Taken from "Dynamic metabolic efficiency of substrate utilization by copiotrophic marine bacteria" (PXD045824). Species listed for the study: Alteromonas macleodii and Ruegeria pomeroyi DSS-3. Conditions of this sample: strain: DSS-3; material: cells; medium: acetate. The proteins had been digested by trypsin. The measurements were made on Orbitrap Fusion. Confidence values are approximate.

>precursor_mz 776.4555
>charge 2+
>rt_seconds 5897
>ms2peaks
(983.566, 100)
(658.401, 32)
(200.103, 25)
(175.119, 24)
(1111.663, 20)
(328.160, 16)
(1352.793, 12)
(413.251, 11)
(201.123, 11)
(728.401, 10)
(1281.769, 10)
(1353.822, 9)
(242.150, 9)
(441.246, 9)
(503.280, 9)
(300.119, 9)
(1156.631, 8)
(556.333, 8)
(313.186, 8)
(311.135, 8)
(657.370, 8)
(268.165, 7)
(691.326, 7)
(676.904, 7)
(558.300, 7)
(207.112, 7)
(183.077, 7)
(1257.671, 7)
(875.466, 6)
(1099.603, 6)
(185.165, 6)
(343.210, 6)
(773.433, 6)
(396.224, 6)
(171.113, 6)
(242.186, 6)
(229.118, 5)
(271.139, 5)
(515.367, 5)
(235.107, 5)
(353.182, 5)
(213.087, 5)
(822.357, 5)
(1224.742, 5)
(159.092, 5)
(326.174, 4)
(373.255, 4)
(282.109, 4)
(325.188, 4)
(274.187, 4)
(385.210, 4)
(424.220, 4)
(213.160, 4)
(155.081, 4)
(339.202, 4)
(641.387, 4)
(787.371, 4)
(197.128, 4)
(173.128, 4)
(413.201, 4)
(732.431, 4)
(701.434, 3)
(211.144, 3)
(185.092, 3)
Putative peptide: AQAGLKPIDWVVVR, 99%
Modified residues: none | Monoisotopic mass: 1550.8933 Da | Precursor mass error: +2.0 ppm | Protein match: ATPase MipZ (SPO0689, Q5LVL1) | Position in protein: 169-182 | Organism: Ruegeria pomeroyi | Precursor neutral mass: 1550.896 Da | Order not shown by the fragments: A1-Q2, P7-I8, W10-V11
Interpreted peaks:
159.09	imm W
171.11	int(GL)
175.12	y1
183.08	b2-NH3
200.10	b2
201.12	int(ID-CO)
211.14	int(PI)
229.12	int(ID)
242.15	int(AGL)
242.19	int(LK)
271.14	b3
274.19	y2
311.14	b4-NH3
325.19	b7-NH3²⁺
328.16	b4
373.26	y3
413.25	a5
424.22	b5-NH3
441.25	b5
556.33	y9²⁺
641.39	y11²⁺
658.40	y5
676.90	y12²⁺
773.43	y6
983.57	y8
1111.66	y9
1224.74	y10
1281.77	y11
1352.79	y12
Looks chimeric with: ETSLVEC[Carbamidomethyl]TFTGPSDVADLKVR, 3+, precursor 775.39. Ions: y4 515.37, y10 1099.60, y11 1156.63, y12 1257.67